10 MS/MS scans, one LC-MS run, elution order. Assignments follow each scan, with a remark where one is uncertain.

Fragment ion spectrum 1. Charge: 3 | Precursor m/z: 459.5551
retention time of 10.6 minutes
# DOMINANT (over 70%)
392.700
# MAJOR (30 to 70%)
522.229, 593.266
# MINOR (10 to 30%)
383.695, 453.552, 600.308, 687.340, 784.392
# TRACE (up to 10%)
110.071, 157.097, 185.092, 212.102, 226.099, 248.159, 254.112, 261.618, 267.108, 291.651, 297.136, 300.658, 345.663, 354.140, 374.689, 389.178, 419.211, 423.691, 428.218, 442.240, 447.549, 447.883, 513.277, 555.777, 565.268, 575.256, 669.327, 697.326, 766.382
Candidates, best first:
  HESPAAPSSAGHTK | 0.99
Elemental formula: C57H89N19O21
Annotated peaks:
immonium H: 110.071
SP-CO internal: 157.097
SP internal: 185.092
b_4++: 226.099
y_2: 248.159
b_5++: 261.618
b_2: 267.108
y_6-H2O++: 291.651
b_6++: 297.136
y_6++: 300.658
b_7++: 345.663
b_3: 354.140
y_8-H2O++: 383.695
b_8++: 389.178
y_8++: 392.700
y_9-H2O++: 419.211
b_9-H2O++: 423.691
y_9++: 428.218
y_4: 442.240
parent-H2O+++: 453.552
y_5: 513.277
b_5: 522.229
y_12++: 555.777
a_6: 565.268
b_6-H2O: 575.256
b_6: 593.266
y_6: 600.308
y_7-H2O: 669.327
y_7: 687.340
y_8-H2O: 766.382
y_8: 784.392

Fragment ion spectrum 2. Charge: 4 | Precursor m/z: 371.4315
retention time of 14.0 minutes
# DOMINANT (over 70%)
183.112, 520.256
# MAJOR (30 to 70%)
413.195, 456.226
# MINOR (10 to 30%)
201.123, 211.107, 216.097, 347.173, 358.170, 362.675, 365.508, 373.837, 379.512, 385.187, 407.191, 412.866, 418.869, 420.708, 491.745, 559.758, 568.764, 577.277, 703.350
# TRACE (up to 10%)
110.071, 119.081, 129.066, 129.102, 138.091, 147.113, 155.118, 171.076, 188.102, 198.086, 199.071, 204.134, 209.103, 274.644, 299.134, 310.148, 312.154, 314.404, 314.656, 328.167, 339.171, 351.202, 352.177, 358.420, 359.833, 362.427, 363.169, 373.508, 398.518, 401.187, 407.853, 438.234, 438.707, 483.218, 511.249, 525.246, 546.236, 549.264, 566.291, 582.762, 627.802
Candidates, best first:
  EVTNGAAHHQSFGK | 0.99
Elemental formula: C63H95N21O21
Annotated peaks:
immonium H: 110.071
GA internal: 129.066
y_1-H2O: 129.102
y_1: 147.113
TN-CO internal: 188.102
TN-H2O internal: 198.086
a_2: 201.123
y_2: 204.134
AH internal: 209.103
b_2-H2O: 211.107
TN internal: 216.097
y_5-H2O++: 274.644
b_3-H2O: 312.154
y_12++++: 314.404
y_12++++ 13C: 314.656
y_9+++: 328.167
y_13++++: 339.171
y_10+++: 347.173
y_3: 351.202
y_6++: 352.177
y_11+++: 385.187
y_12+++: 418.869
y_7++: 420.708
y_4: 438.234
y_8++: 456.226
b_5-H2O: 483.218
y_9++: 491.745
y_10-H2O++: 511.249
y_10++: 520.256
y_5-NH3: 549.264
y_5: 566.291
y_11-NH3++: 568.764
y_11++: 577.277
y_12++: 627.802
y_6: 703.350

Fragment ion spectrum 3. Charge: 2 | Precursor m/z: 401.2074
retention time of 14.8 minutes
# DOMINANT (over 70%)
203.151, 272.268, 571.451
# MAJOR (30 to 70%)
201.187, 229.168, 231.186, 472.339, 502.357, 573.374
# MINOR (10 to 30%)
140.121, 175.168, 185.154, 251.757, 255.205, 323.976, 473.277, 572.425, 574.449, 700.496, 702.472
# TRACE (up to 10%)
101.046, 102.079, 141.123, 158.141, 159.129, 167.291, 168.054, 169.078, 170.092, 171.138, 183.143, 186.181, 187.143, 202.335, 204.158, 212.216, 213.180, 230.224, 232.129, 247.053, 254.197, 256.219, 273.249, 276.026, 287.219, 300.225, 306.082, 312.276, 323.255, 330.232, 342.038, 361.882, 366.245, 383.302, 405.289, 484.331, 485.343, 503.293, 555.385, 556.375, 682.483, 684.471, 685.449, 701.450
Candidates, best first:
  TEVAEPR | 0.60
Annotated peaks: -

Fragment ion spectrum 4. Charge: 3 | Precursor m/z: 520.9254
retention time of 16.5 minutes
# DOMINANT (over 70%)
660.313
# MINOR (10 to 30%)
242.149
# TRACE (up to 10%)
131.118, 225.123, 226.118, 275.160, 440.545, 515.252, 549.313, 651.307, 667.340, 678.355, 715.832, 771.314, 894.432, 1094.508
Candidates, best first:
  IQPQEASEEPPAHK | 0.90
Elemental formula: C67H105N19O24
Annotated peaks:
b_2-NH3: 225.123
QP internal: 226.118
b_2: 242.149
y_5++: 275.160
y_12+++: 440.545
parent-NH3+++: 515.252
y_5: 549.313
y_12-H2O++: 651.307
y_12++: 660.313
b_6: 667.340
y_6: 678.355
y_13-NH3++: 715.832
y_8: 894.432
y_10: 1094.508

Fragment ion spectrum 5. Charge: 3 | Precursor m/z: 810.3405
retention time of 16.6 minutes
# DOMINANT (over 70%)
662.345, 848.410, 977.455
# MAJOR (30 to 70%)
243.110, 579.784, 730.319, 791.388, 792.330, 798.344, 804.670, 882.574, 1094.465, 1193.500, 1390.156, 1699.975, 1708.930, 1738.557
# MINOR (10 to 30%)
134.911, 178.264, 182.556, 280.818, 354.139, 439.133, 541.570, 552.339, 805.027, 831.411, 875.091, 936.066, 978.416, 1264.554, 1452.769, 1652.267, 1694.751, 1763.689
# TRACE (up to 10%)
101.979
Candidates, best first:
  NQSGATTSSGDTESEEGEGETTVR | 0.90
Elemental formula: C92H149N29O48
Annotated peaks:
b_2: 243.110
y_6: 662.345
y_7: 791.388
y_15++: 798.344
parent-NH3+++: 804.670
y_8: 848.410
y_9: 977.455

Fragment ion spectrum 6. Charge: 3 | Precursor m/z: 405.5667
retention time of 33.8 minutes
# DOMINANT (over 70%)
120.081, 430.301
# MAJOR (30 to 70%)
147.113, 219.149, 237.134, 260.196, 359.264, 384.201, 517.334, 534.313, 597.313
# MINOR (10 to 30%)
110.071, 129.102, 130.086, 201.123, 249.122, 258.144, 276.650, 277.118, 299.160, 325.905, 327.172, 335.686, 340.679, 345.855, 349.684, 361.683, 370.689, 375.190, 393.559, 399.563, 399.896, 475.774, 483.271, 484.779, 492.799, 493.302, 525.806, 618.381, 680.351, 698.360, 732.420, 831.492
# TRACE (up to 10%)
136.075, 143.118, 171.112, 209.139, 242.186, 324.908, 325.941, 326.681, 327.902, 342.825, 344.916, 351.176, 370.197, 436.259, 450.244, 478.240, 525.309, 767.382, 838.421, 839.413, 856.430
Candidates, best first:
  FVHVNTSAVLK | 0.99
Elemental formula: C56H91N15O15
Annotated peaks:
immonium H: 110.071
immonium F: 120.081
y_1-H2O: 129.102
y_1-NH3: 130.086
AV-CO internal: 143.118
y_1: 147.113
AV internal: 171.112
VH-CO internal: 209.139
a_2: 219.149
VH internal: 237.134
y_2-H2O: 242.186
SAV internal: 258.144
y_2: 260.196
b_5++: 299.160
b_6-H2O++: 340.679
b_6++: 349.684
HVN internal: 351.176
y_3: 359.264
b_3: 384.201
parent-H2O+++: 399.563
parent-NH3+++: 399.896
y_4: 430.301
VHVN internal: 450.244
y_9-H2O++: 475.774
b_4: 483.271
y_9++: 484.779
y_5: 517.334
y_10-H2O++: 525.309
y_10++: 534.313
b_5: 597.313
y_6: 618.381
b_6-H2O: 680.351
b_6: 698.360
y_7: 732.420
b_7-H2O: 767.382
y_8: 831.492
b_8-H2O: 838.421
b_8: 856.430

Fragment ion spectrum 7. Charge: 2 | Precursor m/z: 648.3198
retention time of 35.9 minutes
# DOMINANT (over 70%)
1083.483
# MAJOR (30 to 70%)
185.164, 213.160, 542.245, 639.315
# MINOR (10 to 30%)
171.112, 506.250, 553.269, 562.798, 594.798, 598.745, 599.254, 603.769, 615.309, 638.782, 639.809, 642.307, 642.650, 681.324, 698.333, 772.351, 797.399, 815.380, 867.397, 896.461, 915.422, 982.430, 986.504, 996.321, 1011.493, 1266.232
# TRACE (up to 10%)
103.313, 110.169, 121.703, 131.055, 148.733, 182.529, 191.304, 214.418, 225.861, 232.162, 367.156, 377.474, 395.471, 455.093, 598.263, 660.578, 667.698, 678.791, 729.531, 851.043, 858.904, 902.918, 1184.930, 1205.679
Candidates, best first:
  IVTDWQNYTR | 0.99
Elemental formula: C58H86N16O18
Annotated peaks:
a_2: 185.164
b_2: 213.160
y_8++: 542.245
y_4: 553.269
b_5: 615.309
parent-H2O++: 639.315
parent-NH3++: 639.809
y_5: 681.324
y_6: 867.397
y_7: 982.430
y_8: 1083.483

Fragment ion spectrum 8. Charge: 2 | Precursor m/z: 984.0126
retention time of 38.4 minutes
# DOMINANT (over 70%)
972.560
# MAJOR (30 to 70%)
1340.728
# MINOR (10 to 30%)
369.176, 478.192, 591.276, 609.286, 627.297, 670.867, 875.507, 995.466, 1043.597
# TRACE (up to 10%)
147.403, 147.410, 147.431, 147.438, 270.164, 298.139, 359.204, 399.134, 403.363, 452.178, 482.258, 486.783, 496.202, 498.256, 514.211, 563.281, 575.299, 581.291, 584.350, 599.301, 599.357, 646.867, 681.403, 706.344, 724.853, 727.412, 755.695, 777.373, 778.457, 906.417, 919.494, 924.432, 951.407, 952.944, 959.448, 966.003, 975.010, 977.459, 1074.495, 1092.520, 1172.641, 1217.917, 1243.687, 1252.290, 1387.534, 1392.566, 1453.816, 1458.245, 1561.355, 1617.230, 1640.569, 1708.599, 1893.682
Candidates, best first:
  EPEGTLPAEAPPPPPLGAAR | 0.99
Elemental formula: C88H139N23O28
Annotated peaks:
PAE internal: 298.139
PAEA internal: 369.176
y_10++: 486.783
b_5-H2O: 496.202
PEGTL internal: 498.256
b_5: 514.211
PAEAPP internal: 563.281
y_6: 584.350
a_6: 599.301
PPPPPL internal: 599.357
b_6-H2O: 609.286
b_6: 627.297
y_14++: 670.867
y_7: 681.403
b_7-H2O: 706.344
y_15++: 727.412
b_8-H2O: 777.373
y_8: 778.457
y_9: 875.507
b_9-H2O: 906.417
y_19++: 919.494
b_9: 924.432
y_10: 972.560
parent-H2O++: 975.010
b_10-H2O: 977.459
b_10: 995.466
y_11: 1043.597
b_11: 1092.520
y_12: 1172.641
y_13: 1243.687
y_14: 1340.728
y_15: 1453.816

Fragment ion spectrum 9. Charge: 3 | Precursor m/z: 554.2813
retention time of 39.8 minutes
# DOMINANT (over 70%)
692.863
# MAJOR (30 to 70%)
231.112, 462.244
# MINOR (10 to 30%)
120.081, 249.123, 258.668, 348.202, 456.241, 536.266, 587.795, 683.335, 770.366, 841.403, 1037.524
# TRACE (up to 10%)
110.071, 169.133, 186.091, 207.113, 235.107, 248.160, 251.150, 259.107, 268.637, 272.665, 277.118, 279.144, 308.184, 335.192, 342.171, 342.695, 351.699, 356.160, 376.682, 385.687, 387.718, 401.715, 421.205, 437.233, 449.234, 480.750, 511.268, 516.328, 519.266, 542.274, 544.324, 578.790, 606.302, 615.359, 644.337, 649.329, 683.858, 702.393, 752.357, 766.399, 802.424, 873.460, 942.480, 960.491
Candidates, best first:
  EFPLHPVASFSNSTK | 0.99
Elemental formula: C76H113N19O23
Annotated peaks:
immonium H: 110.071
immonium F: 120.081
SF-CO internal: 207.113
SF internal: 235.107
y_2: 248.160
a_2: 249.123
LH internal: 251.150
b_2-H2O: 259.107
y_5++: 268.637
b_2: 277.118
y_3: 335.192
y_6++: 342.171
PLH internal: 348.202
b_3-H2O: 356.160
y_7-H2O++: 376.682
y_7++: 385.687
b_7-H2O++: 401.715
y_8++: 421.205
b_8-H2O++: 437.233
y_4: 449.234
y_13+++: 462.244
b_9-H2O++: 480.750
y_14+++: 511.268
y_10++: 519.266
y_5: 536.266
PLHPV internal: 544.324
y_11-H2O++: 578.790
y_11++: 587.795
b_5-H2O: 606.302
PLHPVA internal: 615.359
y_12++: 644.337
y_6: 683.335
y_13-H2O++: 683.858
y_13++: 692.863
y_7-H2O: 752.357
y_14++: 766.399
y_7: 770.366
b_7-H2O: 802.424
y_8: 841.403
b_8-H2O: 873.460
b_9-H2O: 960.491
y_10: 1037.524

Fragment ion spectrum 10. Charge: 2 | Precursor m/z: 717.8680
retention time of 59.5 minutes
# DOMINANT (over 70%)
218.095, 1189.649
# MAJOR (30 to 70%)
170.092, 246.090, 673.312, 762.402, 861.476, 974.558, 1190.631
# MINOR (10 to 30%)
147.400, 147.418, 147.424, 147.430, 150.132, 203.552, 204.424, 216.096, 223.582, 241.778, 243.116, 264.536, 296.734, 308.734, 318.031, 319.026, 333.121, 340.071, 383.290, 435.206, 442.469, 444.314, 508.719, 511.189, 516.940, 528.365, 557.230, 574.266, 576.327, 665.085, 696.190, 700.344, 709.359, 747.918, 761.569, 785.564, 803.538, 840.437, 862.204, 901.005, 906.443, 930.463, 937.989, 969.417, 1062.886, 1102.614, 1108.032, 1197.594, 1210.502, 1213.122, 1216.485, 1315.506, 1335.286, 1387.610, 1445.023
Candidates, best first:
  NMSQLVEEMLLK | 0.90
Elemental formula: C61H107N15O20S2
Annotated peaks:
a_2: 218.095
b_2: 246.090
b_3: 333.121
b_5-NH3: 557.230
b_5: 574.266
parent-NH3++: 709.359
y_6: 762.402
y_7: 861.476
y_8: 974.558
y_9: 1102.614
y_10: 1189.649

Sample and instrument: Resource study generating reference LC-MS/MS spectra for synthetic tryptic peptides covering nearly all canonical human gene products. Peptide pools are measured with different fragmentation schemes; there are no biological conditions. Fragmentation was done with HCD. No biological sample was used; the peptides were synthesised.